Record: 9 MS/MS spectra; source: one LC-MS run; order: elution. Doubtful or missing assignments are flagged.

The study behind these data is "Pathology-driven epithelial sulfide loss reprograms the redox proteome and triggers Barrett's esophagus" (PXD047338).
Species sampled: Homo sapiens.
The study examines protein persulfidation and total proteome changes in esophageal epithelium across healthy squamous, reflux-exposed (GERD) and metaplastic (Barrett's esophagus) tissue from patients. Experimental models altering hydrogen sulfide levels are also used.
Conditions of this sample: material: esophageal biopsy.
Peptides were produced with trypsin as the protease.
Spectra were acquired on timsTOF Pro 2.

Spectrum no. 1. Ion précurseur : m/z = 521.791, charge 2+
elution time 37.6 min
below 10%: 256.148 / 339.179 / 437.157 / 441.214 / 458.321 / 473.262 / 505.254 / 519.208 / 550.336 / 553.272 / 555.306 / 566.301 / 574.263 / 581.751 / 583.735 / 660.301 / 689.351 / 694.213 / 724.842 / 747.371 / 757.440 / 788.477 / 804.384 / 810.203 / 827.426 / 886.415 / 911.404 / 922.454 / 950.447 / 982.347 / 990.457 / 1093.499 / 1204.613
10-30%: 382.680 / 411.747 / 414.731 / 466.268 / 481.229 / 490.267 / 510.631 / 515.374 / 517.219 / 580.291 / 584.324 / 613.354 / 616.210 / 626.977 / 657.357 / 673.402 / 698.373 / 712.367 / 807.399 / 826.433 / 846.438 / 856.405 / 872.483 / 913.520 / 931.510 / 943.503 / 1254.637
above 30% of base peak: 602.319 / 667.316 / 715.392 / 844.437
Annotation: 505.254 [y_5] | 602.319 [y_6 +P] | 715.392 [y_7 +I] | 844.437 [y_8 +E] | 943.503 [y_9 +V] | 698.373 [y_7-17] | 826.433 [y_8-18]
Proposed sequence: VVEIPEGATK
P(correct): 95%
Lower-ranked matches: none

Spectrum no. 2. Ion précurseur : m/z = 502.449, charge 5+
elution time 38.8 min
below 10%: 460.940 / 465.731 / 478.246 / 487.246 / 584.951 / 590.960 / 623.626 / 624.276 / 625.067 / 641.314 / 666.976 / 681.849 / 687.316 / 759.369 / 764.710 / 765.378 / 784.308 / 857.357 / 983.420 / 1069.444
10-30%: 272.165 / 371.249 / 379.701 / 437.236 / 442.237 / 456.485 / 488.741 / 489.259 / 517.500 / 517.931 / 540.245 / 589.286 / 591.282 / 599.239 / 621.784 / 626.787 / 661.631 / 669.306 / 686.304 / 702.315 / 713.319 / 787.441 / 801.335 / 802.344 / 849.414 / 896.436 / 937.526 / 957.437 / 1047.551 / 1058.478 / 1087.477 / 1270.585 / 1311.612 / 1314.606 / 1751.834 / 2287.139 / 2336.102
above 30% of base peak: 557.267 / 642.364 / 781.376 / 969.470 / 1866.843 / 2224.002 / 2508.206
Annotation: none
Proposed sequence: none found

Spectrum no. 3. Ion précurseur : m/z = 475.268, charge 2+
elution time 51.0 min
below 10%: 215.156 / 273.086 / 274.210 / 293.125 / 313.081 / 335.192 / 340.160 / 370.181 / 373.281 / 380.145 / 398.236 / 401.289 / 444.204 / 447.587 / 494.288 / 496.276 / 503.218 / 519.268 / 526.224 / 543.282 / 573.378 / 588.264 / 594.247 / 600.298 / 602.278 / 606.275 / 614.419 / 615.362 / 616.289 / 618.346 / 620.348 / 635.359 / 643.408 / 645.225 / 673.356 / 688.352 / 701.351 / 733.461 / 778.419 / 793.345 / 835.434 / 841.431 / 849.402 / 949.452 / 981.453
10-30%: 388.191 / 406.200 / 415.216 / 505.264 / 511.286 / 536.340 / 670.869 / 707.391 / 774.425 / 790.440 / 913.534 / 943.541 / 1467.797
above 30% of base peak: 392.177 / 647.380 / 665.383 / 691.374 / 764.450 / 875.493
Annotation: 373.281 [y_3 +LLK] | 536.340 [y_4 +Y] | 665.383 [y_5 +E] | 764.450 [y_6 +V] | 647.380 [y_5-18] | 875.493 [y_7-17] | 406.200 [EYL internal] | 505.264 [VEYL internal]
Proposed sequence: GQVEYLLK
P(correct): 80%
Lower-ranked matches: none

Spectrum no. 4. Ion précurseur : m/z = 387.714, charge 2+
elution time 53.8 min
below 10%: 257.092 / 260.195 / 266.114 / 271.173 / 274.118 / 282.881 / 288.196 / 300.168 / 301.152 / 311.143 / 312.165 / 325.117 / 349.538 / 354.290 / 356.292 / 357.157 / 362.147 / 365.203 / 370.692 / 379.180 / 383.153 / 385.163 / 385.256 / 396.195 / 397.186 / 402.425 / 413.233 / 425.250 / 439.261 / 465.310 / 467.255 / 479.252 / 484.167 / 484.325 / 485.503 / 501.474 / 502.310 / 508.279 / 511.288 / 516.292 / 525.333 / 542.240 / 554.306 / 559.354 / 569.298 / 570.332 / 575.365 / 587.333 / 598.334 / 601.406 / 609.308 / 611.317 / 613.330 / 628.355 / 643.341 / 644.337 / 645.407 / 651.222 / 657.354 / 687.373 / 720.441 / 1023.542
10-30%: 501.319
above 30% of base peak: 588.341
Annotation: none
Proposed sequence: not identified

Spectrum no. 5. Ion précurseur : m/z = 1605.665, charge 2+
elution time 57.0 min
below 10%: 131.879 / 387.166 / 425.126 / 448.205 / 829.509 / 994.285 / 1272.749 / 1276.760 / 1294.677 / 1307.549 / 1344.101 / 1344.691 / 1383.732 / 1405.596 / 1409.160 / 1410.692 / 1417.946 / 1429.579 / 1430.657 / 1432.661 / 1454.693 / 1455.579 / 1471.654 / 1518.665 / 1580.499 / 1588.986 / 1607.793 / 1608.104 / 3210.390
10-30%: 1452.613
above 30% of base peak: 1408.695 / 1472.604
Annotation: none
Proposed sequence: no reliable match

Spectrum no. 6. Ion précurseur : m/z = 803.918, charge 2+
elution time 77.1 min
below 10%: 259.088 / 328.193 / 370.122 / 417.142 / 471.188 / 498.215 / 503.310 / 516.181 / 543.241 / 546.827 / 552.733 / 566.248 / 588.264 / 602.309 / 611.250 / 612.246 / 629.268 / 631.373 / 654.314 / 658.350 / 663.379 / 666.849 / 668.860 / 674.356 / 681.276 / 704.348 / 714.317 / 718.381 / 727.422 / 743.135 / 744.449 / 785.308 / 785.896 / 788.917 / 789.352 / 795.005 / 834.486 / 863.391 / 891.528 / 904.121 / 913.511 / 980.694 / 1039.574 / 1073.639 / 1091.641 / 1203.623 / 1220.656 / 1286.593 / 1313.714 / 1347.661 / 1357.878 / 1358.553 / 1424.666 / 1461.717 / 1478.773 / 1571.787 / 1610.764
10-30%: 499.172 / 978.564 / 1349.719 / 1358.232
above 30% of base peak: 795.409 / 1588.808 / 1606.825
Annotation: 503.310 [y_4] | 631.373 [y_5 +Q] | 744.449 [y_6 +L] | 891.528 [y_7 +F] | 978.564 [y_8 +S] | 1091.641 [y_9 +L] | 1349.719 [y_11 +EE] | 1478.773 [y_12 +E] | 629.268 [b_5] | 863.391 [b_7 +SF] | 1347.661 [b_11] | 727.422 [y_6-17] | 1073.639 [y_9-18] | 666.849 [y_11-17(2+)] | 370.122 [b_3-17] | 499.172 [b_4-17] | 612.246 [b_5-17] | 795.409 [prec-17(2+)] | 1606.825 [prec]
Proposed sequence: QEEELSFLQDKLK
P(correct): 99%
Lower-ranked matches: none

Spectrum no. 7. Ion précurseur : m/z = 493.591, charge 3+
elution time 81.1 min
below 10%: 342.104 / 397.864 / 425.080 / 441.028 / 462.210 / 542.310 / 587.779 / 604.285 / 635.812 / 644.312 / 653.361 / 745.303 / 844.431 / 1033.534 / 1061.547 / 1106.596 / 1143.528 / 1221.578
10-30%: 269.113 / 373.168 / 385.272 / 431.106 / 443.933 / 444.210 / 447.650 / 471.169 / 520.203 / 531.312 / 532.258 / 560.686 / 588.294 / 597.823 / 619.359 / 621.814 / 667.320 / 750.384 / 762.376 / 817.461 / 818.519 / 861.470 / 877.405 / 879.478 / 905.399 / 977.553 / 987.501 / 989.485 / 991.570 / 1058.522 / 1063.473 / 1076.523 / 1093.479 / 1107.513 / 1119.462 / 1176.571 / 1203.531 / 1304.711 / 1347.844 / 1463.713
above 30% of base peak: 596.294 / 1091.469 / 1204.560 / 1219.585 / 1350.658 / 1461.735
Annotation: none
Proposed sequence: unidentified

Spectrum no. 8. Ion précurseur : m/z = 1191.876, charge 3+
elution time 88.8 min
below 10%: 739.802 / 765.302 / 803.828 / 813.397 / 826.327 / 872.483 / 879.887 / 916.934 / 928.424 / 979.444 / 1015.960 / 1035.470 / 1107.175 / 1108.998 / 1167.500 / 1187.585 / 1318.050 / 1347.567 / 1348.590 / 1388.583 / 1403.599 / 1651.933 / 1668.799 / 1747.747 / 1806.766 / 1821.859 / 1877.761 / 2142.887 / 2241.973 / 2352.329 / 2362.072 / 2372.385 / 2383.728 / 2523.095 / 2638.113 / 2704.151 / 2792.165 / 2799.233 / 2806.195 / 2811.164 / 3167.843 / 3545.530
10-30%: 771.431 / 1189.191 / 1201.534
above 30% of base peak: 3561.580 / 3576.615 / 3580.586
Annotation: none
Proposed sequence: no reliable match

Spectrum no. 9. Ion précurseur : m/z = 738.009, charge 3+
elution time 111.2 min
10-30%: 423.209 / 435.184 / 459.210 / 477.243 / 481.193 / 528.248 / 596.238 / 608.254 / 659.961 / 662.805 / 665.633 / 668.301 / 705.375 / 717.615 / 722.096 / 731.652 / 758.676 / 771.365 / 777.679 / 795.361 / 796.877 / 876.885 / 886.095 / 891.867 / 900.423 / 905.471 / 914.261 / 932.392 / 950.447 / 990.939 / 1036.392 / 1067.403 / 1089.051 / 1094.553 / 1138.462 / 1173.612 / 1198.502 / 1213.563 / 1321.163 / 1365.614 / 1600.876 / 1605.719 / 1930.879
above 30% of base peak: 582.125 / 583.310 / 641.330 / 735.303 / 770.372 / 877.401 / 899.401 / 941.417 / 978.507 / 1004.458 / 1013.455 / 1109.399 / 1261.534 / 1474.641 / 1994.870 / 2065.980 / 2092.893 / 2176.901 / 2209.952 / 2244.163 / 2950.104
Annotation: none
Proposed sequence: unidentified